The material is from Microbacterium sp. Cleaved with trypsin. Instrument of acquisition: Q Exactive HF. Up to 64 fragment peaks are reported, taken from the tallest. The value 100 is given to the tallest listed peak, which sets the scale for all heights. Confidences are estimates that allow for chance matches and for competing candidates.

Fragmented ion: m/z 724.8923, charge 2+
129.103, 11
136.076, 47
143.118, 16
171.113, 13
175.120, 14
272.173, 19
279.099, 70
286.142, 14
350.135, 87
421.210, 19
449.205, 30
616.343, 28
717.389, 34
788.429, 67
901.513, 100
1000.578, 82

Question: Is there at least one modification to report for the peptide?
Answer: The answer is no.

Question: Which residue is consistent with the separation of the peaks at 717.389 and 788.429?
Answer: Peak-to-peak difference 71.040; matches alanine (A), residue mass 71.037.

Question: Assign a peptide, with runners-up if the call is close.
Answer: YDAVVIATGSTVPR (confidence 0.99)

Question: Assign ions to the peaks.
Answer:
- 901.513: y9+
- 350.135: b3+
- 1000.578: y10+
- 279.099: b2+
- 788.429: y8+
- 136.076: imm(Y)
- 717.389: y7+
- 449.205: b4+
- 616.343: y6+
- 272.173: y2+
- 421.210: a4+
- 143.118: internal AV-CO
- 175.120: y1+
- 286.142: internal DAV
- 171.113: internal AV

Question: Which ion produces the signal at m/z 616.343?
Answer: At m/z 616.343: y6+, corresponding to the last 6 residues (GSTVPR), charge 1+.

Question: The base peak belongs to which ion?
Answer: m/z 901.513 is y9+: the last 9 residues (IATGSTVPR), charge 1+.

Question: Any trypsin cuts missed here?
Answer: None were missed.